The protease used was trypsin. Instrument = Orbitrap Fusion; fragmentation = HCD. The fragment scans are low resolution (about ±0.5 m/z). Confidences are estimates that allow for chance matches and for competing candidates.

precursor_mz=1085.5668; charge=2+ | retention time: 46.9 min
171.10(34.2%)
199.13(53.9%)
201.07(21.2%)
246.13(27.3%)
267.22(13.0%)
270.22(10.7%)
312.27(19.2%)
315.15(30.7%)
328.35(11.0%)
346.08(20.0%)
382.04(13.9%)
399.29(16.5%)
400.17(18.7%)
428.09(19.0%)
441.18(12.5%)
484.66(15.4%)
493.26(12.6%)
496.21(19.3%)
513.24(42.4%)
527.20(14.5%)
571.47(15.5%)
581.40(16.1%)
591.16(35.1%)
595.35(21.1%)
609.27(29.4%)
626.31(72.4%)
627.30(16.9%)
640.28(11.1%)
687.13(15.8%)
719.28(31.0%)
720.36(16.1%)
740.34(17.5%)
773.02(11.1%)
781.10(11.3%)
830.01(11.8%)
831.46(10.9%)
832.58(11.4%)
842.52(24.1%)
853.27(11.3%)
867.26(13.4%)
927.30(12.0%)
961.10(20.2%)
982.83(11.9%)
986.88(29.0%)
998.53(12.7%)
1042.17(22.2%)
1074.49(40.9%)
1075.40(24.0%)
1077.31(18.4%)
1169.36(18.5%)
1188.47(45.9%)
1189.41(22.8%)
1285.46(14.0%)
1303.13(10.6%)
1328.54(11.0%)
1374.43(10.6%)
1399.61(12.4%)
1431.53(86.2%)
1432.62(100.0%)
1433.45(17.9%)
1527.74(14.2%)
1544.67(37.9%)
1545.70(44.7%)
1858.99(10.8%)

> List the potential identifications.
#1 VVISNLIGGENPEEKSEEVK (confidence 99%)

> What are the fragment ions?
1431.53: y13, 626.31: b6, 199.13: b2, 1188.47: y10, 1545.70: y14 13C, 513.24: b5, 1074.49: y9, 1544.67: y14, 591.16: y5, 171.10: a2, 719.28: y6, 609.27: b6-NH3, 246.13: y2, 1075.40: y9 13C, 1189.41: y10 13C, 496.21: b5-NH3, 312.27: b3, 627.30: b6 13C, 399.29: b4, 720.36: y6 13C, 1527.74: y14-NH3, 773.02: y14++, 1374.43: y12

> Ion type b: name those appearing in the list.
b2, b3, b4, b5 and b6.